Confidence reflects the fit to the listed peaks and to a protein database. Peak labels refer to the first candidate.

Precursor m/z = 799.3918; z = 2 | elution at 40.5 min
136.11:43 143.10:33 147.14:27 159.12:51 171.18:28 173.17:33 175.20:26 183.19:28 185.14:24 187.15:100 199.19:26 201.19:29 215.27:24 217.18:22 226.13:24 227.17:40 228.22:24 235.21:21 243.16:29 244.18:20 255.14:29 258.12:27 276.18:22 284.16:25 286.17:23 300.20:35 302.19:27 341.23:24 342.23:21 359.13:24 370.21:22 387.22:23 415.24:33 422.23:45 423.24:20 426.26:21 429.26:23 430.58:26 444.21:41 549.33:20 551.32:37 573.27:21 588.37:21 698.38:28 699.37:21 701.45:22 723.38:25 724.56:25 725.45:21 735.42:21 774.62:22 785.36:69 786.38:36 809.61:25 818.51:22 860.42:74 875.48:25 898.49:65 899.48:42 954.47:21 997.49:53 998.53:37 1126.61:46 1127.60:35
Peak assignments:
- 147.14: y1 +K
- 422.23: y3 +FQ
- 551.32: y4 +E
- 698.38: y5 +F
- 785.36: y6 +S
- 898.49: y7 +L
- 997.49: y8 +V
- 1126.61: y9 +E
- 187.15: b2 +GE
- 302.19: b3 +D
- 359.13: b4 +G
- 284.16: b3-H2O
- 159.12: a2
- 444.21: a5
- 573.27: a6
- 786.38: y6 13C
- 899.48: y7 13C
- 998.53: y8 13C
- 1127.60: y9 13C
Plausible peptides:
  GEDGLEVLSFEFQK - 99%
PTMs: none; Elemental formula: C72H108N16O25; Calculated mass: 1596.7672 Da; Share of listed intensity explained: 41%; Bonds covered: 11 of 13; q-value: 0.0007

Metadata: Derived from Mus musculus. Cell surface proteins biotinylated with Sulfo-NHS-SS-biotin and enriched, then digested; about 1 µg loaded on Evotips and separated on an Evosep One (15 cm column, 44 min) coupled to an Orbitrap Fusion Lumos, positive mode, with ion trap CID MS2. Sample details: material: pancreatic cancer cells; genotype: wild type (parental); extract: cell surface biotinylation enrichment. The digesting enzyme was trypsin. Instrument: Orbitrap Fusion Lumos; fragmentation: HCD. Fragment m/z values are accurate only to about 0.5.